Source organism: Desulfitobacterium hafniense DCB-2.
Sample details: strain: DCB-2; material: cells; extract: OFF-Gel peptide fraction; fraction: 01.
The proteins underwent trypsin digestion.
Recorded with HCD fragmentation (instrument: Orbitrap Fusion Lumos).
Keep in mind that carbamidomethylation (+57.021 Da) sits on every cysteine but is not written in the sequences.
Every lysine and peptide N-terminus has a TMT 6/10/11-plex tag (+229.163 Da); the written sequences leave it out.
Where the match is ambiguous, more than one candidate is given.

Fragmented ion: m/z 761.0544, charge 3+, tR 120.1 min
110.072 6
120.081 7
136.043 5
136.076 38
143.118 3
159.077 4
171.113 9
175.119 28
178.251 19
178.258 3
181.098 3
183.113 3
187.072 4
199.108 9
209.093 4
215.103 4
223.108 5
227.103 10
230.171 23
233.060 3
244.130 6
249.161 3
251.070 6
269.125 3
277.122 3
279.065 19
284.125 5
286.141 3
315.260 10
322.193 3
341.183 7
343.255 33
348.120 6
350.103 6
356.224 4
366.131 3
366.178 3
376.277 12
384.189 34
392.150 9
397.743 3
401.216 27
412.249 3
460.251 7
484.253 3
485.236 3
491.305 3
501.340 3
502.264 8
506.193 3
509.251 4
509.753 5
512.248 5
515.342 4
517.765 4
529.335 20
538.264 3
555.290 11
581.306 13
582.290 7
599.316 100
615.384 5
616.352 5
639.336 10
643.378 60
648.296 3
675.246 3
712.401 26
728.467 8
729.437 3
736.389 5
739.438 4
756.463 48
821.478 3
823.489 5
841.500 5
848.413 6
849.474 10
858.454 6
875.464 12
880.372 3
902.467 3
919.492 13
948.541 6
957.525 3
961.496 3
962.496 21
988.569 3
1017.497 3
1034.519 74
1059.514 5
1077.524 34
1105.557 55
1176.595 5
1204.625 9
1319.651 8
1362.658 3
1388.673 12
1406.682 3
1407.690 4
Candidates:
- IWNLM(+31.99)DAVDSYIPTPER | fairly confident, 90%
Modified residues: dioxidation on M5
Mass error: +5.0 ppm
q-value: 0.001
Taxon: Desulfitobacterium hafniense
Precursor neutral mass: 2280.141 Da
Stretches of unproven order: P15-E16
Annotation: 599.316: y5, 1034.519: b6, 643.378: b3, 1105.557: b7, 756.463: b4, 136.076: Imm-Y, 384.189: y3-NH3, 1077.524: y9, 343.255: b1, 175.119: y1, 401.216: y3, 712.401: y6, 230.171: cleaved tag, 962.496: y8, 529.335: b2, 279.065: internal-M(+31.99)D, 919.492: b5, 581.306: y5-H2O, 875.464: y7, 1388.673: b10-H2O, 227.103: internal-PE, 315.260: a1, 392.150: internal-LM(+31.99)D, 1204.625: b8, 199.108: internal-PT, 171.113: internal-AV, 728.467: a4, 1319.651: b9, 502.264: y4, 582.290: y5-NH3, 348.120: internal-DSY-H2O, 350.103: internal-M(+31.99)DA, 251.070: internal-M(+31.99)D-CO, 1176.595: y10, 1059.514: y9-H2O, 615.384: a3, 159.077: internal-DA-CO, 215.103: internal-VD, 187.072: internal-DA, 739.438: b4-NH3, 1407.690: b10 isotope, 209.093: internal-PE-H2O, 1017.497: b6-NH3, 181.098: internal-PT-H2O, 902.467: b5-NH3, 143.118: internal-AV-CO, 366.131: internal-DSY, 1406.682: b10, 277.122: internal-LM(+31.99), 485.236: y4-NH3, 286.141: internal-DAV, 506.193: internal-NLM(+31.99)D, 501.340: a2, 1362.658: y12, 484.253: y4-H2O